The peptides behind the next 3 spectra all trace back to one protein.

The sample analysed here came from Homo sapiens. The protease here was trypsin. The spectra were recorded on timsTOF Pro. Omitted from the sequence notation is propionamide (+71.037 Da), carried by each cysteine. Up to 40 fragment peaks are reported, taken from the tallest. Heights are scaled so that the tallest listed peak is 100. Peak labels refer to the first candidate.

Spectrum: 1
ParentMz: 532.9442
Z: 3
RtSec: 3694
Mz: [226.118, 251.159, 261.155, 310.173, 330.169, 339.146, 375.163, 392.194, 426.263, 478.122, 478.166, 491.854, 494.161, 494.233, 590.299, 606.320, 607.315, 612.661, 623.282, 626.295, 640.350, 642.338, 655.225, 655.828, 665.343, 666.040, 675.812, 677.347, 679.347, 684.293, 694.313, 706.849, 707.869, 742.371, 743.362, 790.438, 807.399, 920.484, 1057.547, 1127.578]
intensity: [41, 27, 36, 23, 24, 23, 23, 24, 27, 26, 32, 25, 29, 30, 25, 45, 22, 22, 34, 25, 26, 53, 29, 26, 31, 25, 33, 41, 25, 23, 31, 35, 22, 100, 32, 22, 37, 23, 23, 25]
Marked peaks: 261.155: y2, 392.194: y3, 677.347: y5, 790.438: y6, 642.338: y10(2+), 706.849: y11(2+), 742.371: y12(2+), 807.399: b7, 920.484: b8, 375.163: y3-NH3, 494.233: internal ENIH
Assignment: LAENIHELWVMNK
Probability: 0.99

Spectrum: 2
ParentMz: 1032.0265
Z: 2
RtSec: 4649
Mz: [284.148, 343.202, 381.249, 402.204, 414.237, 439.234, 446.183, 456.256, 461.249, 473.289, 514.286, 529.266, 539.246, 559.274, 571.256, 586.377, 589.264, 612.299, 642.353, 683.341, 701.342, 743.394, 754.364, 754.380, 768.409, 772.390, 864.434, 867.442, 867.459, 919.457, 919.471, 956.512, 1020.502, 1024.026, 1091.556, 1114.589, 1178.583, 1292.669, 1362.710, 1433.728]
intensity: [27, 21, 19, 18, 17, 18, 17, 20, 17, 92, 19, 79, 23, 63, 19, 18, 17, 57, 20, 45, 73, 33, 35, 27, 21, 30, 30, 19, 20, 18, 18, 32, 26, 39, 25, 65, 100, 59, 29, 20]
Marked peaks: 473.289: y4, 586.377: y5, 919.471: y8, 1020.502: y9, 1091.556: y10, 1178.583: y11, 1362.710: y13, 1433.728: y14, 414.237: b5, 529.266: b6, 701.342: b8, 772.390: b9, 456.256: y4-NH3, 1114.589: y11-CH4SO, 612.299: b7-H2O, 683.341: b8-H2O, 754.380: b9-H2O, 867.459: b10-H2O, 343.202: internal AASL
Assignment: AAASLDTAALSATDM(+15.99)ALALNR
Probability: 0.99

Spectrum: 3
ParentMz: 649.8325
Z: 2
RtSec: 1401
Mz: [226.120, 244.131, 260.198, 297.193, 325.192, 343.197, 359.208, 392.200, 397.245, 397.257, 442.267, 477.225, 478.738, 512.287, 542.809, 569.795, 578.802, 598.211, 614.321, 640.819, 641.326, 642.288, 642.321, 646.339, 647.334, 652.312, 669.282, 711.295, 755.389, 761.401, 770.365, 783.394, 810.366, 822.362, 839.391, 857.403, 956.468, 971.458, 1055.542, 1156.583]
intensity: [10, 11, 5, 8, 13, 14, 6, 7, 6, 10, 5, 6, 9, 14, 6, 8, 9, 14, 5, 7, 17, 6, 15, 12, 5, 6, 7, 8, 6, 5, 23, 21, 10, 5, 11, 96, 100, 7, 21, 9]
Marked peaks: 260.198: y2, 397.257: y3, 512.287: y4, 641.326: y5, 770.365: y6, 857.403: y7, 956.468: y8, 478.738: y8(2+), 1055.542: y9, 1156.583: y10, 578.802: y10(2+), 614.321: y11(2+), 244.131: b3, 343.197: b4, 442.267: b5, 839.391: y7-H2O, 569.795: y10-H2O(2+), 226.120: b3-H2O, 325.192: b4-H2O, 640.819: precursor-H2O(2+)
Assignment: AATVVSEEDHLK
Probability: 0.99

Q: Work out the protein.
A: Ryanodine receptor 2 (RYR2, Q92736).